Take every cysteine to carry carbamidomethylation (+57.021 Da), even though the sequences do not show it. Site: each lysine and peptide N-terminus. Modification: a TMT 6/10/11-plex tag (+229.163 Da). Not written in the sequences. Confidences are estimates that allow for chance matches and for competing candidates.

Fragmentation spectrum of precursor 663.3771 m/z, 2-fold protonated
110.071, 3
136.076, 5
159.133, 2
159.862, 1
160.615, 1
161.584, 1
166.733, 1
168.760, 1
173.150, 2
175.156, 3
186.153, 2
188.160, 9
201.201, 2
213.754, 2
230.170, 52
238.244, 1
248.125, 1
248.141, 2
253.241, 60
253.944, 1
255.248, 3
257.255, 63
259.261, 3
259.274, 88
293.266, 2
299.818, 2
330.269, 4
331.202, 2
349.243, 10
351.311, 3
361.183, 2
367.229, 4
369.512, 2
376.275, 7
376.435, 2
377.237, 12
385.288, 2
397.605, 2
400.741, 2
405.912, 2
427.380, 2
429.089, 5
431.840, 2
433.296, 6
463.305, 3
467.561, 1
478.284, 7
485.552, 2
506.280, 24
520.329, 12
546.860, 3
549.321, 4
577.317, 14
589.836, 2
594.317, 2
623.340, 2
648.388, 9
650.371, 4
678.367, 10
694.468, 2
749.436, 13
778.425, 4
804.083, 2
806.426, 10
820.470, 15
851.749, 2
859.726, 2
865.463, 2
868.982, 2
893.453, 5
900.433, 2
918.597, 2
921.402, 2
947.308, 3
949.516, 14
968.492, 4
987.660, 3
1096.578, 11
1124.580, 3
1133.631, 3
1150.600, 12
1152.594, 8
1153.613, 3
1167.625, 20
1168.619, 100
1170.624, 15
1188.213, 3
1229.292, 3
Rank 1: FEATQSGK
Confidence: 0.99
Modified residues: only the fixed ones; Mass error: +0.3 ppm; Explained intensity: 31%; Cleavages seen: 7 of 7; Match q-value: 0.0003; Protein: BTB/POZ domain-containing protein 3/6 (MGAL_10B055409, A0A8B6BUM8); Species: Mytilus galloprovincialis; Observed mass: 1324.740 Da; Order not shown by the fragments: none
Explained peaks: 230.17 intact tag; 506.28 b2; 820.47 y6; 949.52 y7; 577.32 b3; 749.44 y5; 520.33 y3; 377.24 b1; 806.43 b5; 678.37 b4; 349.24 a1; 648.39 y4; 376.28 y1; 478.28 a2; 433.30 y2; 893.45 b6; 549.32 a3; 650.37 a4; 778.43 a5; 865.46 a6

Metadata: Organism: Mytilus galloprovincialis. Experimental condition: run type: fraction series; material: gills; mixed conditions: control, solvent control (acetone) and TDCPP 10 µg/L at 7 and 28 days; extract: high pH reversed-phase peptide fraction; fraction: fraction 5. The digestion used trypsin. Acquisition instrument: LTQ Orbitrap Elite.